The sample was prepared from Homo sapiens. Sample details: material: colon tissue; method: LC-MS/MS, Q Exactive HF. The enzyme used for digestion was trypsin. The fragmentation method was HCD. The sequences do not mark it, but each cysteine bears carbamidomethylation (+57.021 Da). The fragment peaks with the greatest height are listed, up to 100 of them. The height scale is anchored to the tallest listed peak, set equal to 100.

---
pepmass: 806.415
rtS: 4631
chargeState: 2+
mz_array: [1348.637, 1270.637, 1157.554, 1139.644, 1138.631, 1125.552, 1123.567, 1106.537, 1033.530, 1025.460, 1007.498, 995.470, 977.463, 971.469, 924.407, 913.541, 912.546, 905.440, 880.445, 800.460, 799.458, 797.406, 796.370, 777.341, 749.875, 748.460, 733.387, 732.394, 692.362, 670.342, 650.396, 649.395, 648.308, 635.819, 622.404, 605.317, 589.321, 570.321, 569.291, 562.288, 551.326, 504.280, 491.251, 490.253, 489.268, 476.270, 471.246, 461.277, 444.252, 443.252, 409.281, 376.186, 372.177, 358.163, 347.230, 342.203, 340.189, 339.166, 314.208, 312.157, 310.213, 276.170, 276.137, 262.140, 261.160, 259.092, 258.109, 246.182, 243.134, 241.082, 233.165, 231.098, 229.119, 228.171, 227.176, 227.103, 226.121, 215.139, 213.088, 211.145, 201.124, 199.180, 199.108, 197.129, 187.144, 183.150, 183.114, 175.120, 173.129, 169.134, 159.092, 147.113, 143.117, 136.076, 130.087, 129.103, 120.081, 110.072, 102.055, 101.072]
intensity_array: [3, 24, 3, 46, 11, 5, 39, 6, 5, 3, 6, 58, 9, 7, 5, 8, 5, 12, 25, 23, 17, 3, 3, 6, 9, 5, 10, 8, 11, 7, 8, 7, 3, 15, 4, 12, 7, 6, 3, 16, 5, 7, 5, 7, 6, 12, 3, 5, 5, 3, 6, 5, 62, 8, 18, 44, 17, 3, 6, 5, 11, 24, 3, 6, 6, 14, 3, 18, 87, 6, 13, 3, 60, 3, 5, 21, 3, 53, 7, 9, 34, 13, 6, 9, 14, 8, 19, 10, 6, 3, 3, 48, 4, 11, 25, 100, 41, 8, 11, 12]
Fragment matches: 147.113 is y1, 246.182 is y2, 347.230 is y3, 476.270 is y4, 605.317 is y5, 880.445 is y7, 995.470 is y8, 1123.567 is y9, 562.288 is y9++, 1270.637 is y10, 635.819 is y10++, 692.362 is y11++, 749.875 is y12++, 229.119 is b2, 342.203 is b3, 489.268 is b4, 732.394 is b6, 129.103 is y1-H2O, 130.087 is y1-NH3, 228.171 is y2-H2O, 977.463 is y8-H2O, 1106.537 is y9-NH3, 1348.637 is b11-H2O, 201.124 is a2, 314.208 is a3, 461.277 is a4, 797.406 is prec-H2O++, 376.186 is internal DIF, 504.280 is internal DIFK, 101.072 is immonium Q, 102.055 is immonium E, 120.081 is immonium F
Call: LDIFKDFQEETVK
ID confidence: 99%
Modified residues: none; Calculated mass: 1610.8192 Da; Intensity explained: 48%; Bond coverage: 11 of 12; Protein match: La-related protein 1 (LARP1, Q6PKG0); Taxon: Homo sapiens; Observed mass: 1610.815 Da